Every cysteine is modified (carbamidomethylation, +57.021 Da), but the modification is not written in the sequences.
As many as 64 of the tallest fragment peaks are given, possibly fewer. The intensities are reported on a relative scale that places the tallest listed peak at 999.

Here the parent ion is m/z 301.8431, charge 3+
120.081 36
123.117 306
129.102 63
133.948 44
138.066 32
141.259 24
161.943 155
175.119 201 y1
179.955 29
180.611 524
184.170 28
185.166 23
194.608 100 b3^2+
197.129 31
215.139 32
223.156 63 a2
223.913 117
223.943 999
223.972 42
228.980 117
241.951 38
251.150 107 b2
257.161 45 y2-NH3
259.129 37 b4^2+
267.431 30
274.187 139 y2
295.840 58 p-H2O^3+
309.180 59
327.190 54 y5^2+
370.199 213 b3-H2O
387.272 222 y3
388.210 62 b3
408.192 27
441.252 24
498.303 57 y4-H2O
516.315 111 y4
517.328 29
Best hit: HLHQ[Deamidated]LVR (prob. 0.99)
PTMs: deamidation on Q4
Formula: C40H66N14O10
Monoisotopic mass: 902.5086 Da
Precursor mass error: -1.3 ppm
Matched intensity: 34%
Bond coverage: 5 of 6
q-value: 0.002
Order not shown by the fragments: H1-L2

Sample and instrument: Protein digestion was performed with trypsin. MS/MS on Orbitrap Exploris 480, fragmentation by HCD.